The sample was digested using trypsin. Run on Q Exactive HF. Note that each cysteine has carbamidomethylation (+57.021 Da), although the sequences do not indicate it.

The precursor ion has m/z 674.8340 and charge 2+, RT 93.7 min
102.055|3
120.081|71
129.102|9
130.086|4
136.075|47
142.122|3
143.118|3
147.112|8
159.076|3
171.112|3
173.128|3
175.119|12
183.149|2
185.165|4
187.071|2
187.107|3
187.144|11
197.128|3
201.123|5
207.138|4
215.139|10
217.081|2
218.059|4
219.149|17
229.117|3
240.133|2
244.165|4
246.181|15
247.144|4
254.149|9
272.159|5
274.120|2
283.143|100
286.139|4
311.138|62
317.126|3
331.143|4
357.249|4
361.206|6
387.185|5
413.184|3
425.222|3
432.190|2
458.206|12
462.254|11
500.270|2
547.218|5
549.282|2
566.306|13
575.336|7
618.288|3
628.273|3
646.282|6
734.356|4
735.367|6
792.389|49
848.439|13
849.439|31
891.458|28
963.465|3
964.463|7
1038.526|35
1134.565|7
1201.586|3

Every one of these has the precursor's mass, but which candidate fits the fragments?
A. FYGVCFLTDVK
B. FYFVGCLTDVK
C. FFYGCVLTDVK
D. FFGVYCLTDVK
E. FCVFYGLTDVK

Option B, FYFVGCLTDVK.

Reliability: 0.99
Annotation: 120.081 imm. F, 129.102 y1-H2O, 130.086 y1-NH3, 136.075 imm. Y, 147.112 y1, 217.081 int. TD, 218.059 int. GC, 219.149 int. FV-CO, 246.181 y2, 247.144 int. FV, 274.120 int. CL, 283.143 a2, 311.138 b2, 317.126 int. VGC, 331.143 int. GCL, 361.206 y3, 432.190 int. GCLT, 458.206 b3, 462.254 y4, 575.336 y5, 735.367 y6, 792.389 y7, 891.458 y8, 1038.526 y9, 1201.586 y10
Further peaks fit a co-eluting peptide: ITGLDPANPFFR (2+), giving 175.119 y1, 215.139 b2, 272.159 b3, 500.270 b5, 566.306 y4, 848.439 y7, 963.465 y8